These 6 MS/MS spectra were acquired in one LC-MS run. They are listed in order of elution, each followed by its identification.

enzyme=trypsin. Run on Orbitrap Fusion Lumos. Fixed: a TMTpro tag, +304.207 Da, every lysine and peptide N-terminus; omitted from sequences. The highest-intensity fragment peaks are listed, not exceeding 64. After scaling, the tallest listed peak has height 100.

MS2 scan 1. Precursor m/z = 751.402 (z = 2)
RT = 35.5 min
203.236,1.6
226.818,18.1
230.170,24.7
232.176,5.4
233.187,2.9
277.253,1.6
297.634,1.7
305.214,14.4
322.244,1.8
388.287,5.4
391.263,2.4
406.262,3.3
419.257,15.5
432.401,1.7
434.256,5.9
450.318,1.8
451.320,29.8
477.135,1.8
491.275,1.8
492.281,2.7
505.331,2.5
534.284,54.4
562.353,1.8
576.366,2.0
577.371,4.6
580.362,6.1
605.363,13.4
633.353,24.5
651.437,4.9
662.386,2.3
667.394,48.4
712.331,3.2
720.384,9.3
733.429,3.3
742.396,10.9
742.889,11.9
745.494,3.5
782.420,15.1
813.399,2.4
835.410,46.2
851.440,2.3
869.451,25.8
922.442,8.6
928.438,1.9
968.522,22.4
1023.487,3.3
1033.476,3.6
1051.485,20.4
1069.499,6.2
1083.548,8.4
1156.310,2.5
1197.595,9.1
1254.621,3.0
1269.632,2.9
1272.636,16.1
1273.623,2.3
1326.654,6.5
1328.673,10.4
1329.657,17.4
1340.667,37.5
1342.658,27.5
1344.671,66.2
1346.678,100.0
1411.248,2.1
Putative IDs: {"NDVSDSEK": "high"}
Peaks accounted for: b2 (534.284) | y3 (667.394) | b5 (835.410) | y1 (451.320) | y5 (869.451) | b3 (633.353) | y6 (968.522) | b7 (1051.485) | b1 (419.257) | y4 (782.420) | cleaved tag (305.214) | a3 (605.363) | p-NH3++ (742.889) | p-H2O++ (742.396) | b4 (720.384) | b6 (922.442) | y7 (1083.548) | y2 (580.362) | b7-H2O (1033.476) | a7 (1023.487) | a1 (391.263) | y5-H2O (851.440) | y2-H2O (562.353)

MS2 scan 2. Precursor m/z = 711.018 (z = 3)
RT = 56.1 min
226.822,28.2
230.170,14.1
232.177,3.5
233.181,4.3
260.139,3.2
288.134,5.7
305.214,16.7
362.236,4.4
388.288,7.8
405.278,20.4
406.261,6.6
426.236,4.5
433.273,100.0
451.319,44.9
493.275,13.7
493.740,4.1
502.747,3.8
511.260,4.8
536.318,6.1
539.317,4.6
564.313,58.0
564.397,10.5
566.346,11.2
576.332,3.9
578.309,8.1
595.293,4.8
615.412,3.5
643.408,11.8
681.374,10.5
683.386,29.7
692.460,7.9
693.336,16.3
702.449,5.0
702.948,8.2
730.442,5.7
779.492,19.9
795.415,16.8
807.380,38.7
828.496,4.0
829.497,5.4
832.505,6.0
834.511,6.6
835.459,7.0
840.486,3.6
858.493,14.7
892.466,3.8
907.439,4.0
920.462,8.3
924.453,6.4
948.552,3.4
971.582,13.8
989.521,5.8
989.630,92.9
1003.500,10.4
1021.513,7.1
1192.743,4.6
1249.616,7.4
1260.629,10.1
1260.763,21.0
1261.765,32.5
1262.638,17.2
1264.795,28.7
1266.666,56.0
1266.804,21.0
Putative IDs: {"TGDDNITWENDDK": "high"}
Peaks accounted for: y1 (451.319) | b5 (807.380) | y4 (795.415) | cleaved tag (305.214) | b4 (693.336) | y2 (566.346) | y3 (681.374) | b7-H2O (1003.500) | b6 (920.462) | b3 (578.309) | b7 (1021.513) | b1 (406.261) | y5 (924.453) | y5-NH3 (907.439) | a6 (892.466)
Looks chimeric with: QPLSQIK (2+), giving b3 (643.408) | y3 (692.460) | b4 (730.442) | y4 (779.492) | b5 (858.493) | b6 (971.582) | y6 (989.630)

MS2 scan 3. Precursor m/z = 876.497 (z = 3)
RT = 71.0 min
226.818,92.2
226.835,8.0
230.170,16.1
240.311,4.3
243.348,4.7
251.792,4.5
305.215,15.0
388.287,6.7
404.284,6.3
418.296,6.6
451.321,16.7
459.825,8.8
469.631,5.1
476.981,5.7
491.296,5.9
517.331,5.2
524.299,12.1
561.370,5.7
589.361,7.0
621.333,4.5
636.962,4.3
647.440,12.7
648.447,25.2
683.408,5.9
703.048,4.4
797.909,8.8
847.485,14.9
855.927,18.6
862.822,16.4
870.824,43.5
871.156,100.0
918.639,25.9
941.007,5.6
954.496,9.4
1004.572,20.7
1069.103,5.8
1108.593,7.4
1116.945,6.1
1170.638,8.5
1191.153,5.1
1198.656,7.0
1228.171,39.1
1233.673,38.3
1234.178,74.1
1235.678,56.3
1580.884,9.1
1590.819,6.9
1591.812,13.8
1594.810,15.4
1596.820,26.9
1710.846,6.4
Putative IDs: {"WEGITRPYSAEDVVKLR": "fairly high"}
Peaks accounted for: p-NH3+++ M+1 (871.156) | p-NH3+++ (870.824) | y5 (918.639) | y15++ (1004.572) | b11 (1594.810) | cleaved tag (305.215) | b6++ (524.299) | b14++ (954.496) | y11 (1580.884) | y5++ (459.825) | b11++ (797.909) | b15++ (1170.638) | b1 (491.296) | y16++ (1069.103) | y6++ (517.331)

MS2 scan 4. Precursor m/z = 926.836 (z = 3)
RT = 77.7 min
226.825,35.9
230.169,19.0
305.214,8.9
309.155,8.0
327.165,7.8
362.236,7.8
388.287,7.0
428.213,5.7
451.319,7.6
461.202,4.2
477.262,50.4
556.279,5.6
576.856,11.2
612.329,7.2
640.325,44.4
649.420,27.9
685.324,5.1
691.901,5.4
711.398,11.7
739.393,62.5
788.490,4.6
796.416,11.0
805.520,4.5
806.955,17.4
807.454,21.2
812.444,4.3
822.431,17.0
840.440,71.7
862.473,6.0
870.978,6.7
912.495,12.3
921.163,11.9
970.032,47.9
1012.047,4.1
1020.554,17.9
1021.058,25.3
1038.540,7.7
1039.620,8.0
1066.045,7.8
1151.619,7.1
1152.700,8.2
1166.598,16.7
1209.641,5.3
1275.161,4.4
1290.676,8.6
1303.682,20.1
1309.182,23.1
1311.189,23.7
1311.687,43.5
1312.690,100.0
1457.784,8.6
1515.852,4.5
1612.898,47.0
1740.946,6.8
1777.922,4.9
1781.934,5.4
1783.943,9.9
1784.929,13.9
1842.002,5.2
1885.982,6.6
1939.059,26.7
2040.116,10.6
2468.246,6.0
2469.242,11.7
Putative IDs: {"GDYVTPTQPFSELSFRPTK": "high"}
Peaks accounted for: b5 (840.440) | b4 (739.393) | b2 (477.262) | y14++ (970.032) | y11 (1612.898) | b3 (640.325) | y3 (649.420) | y14 (1939.059) | y15++ M+1 (1021.058) | y11++ M+1 (807.454) | y15++ (1020.554) | y11++ (806.955) | b5-H2O (822.431) | b8 (1166.598) | y13-H2O++ (912.495) | p-NH3+++ (921.163) | a4 (711.398) | y7++ (576.856) | y15 (2040.116) | cleaved tag (305.214) | y7 (1152.700) | y6 (1039.620) | internal PTQ-H2O (309.155) | b1 (362.236) | internal PTQ (327.165) | b7 (1038.540) | y1 (451.319) | a3 (612.329) | y17++ (1151.619) | y12 (1740.946) | y12++ (870.978) | y12-NH3++ (862.473) | internal TPTQ (428.213) | y13 (1842.002) | y4-NH3 (788.490) | y4 (805.520) | y10 (1515.852) | a5 (812.444) | internal PFSE (461.202) | y15-NH3++ (1012.047)

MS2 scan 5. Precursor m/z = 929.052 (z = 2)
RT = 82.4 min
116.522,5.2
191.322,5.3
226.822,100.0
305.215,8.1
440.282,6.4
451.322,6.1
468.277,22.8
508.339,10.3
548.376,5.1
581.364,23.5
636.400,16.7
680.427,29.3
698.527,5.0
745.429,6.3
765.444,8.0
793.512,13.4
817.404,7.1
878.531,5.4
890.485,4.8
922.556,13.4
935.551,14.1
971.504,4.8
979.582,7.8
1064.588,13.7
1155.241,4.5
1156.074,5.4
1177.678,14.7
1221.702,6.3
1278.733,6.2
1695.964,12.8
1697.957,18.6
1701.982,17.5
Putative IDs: {"YIVIEGLEGAGK": "high"}
Peaks accounted for: b3 (680.427) | b2 (581.364) | b1 (468.277) | y4 (636.400) | y9 (1177.678) | y7 (935.551) | y8 (1064.588) | b4 (793.512) | b5 (922.556) | y2 (508.339) | cleaved tag (305.215) | y5 (765.444) | b6 (979.582) | a1 (440.282) | b8 (1221.702) | b9 (1278.733) | y1 (451.322) | y6 (878.531)

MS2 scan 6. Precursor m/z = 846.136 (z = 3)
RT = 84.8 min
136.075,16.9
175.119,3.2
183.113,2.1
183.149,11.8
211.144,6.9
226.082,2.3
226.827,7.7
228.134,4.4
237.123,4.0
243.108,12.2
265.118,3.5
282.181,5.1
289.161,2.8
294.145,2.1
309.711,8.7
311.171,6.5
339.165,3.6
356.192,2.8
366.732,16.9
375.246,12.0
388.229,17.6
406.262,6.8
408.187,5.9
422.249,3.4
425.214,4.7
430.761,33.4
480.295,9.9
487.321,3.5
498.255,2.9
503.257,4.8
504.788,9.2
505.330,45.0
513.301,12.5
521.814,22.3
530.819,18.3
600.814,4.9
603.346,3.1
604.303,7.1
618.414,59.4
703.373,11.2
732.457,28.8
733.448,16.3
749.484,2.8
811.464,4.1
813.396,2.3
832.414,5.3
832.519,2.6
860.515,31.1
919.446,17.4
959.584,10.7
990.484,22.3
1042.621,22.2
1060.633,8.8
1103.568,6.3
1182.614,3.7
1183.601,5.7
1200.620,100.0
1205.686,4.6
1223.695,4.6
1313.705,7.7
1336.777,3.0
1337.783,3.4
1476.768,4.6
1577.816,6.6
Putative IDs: {"TVINQVTYLPIASEVTDVNR": "high"}
Peaks accounted for: y11 (1200.620) | b3 (618.414) | b2 (505.330) | b5 (860.515) | b4 (732.457) | y9 (990.484) | b7-H2O (1042.621) | y3 (388.229) | y8 (919.446) | imm. Y (136.075) | internal NQ (243.108) | internal LP-CO (183.149) | y6 (703.373) | b6 (959.584) | b7 (1060.633) | y12 (1313.705) | y5 (604.303) | internal LP (211.144) | b1 (406.262) | y14 (1577.816) | y10 (1103.568) | y11-NH3 (1183.601) | y7 (832.414) | internal PIA (282.181) | y11++ (600.814) | y4 (503.257) | y13 (1476.768) | b8-H2O (1205.686) | b8 (1223.695) | internal IN (228.134) | internal TY-CO (237.123) | y11-H2O (1182.614) | internal TY (265.118) | b2-H2O (487.321) | b9 M+1 (1337.783) | y1 (175.119) | b9 (1336.777) | internal PIASE (498.255) | y2 (289.161) | internal INQ (356.192) | a5 (832.519) | y5-NH3++ (294.145)